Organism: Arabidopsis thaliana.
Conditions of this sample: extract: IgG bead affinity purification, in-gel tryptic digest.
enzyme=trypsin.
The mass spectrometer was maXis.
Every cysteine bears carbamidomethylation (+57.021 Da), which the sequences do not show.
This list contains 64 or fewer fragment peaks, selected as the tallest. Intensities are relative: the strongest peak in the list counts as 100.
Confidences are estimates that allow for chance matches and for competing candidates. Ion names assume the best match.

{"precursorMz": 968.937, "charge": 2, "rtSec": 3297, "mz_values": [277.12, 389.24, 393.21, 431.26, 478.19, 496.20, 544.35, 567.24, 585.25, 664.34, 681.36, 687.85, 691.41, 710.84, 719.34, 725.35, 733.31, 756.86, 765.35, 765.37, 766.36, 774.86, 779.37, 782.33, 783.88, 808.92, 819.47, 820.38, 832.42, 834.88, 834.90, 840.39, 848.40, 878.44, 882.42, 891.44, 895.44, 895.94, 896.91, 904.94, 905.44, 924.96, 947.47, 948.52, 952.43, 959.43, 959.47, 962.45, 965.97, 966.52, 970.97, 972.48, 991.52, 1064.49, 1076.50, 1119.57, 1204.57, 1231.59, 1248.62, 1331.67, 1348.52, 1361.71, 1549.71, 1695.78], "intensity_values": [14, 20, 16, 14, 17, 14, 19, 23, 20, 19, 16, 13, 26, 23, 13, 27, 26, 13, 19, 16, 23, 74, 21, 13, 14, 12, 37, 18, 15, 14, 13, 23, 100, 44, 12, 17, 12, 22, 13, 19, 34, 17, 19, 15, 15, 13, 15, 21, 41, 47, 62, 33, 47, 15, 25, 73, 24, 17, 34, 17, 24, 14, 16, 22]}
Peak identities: 389.24 = y3, 733.31 = b6, 947.47 = y8, 1076.50 = y9, 1204.57 = y10, 1348.52 = b11
Call: DELDM[+15.9949]LQEENDSILEK, probability 90%
PTMs: oxidation on M5; Formula: C79H129N19O35S; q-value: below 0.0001